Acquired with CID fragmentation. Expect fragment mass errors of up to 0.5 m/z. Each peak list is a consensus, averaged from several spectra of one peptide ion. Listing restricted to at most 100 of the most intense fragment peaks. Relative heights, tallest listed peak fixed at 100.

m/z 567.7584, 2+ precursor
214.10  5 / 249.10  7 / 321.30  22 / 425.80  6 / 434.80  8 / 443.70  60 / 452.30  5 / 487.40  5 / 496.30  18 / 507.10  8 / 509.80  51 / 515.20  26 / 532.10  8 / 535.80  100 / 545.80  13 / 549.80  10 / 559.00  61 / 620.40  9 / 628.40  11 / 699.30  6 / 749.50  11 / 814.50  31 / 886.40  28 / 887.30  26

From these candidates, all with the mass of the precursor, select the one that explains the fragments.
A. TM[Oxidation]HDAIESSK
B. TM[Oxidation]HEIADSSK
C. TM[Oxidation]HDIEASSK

Answer: B

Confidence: high
Marked peaks:
321.30 y3
507.10 y5
620.40 y6
749.50 y7
886.40 y8
443.70 y8(2+)
249.10 b2
515.20 b4
628.40 b5
699.30 b6
814.50 b7
434.80 y8-18(2+)
487.40 a4
559.00 precursor-18(2+)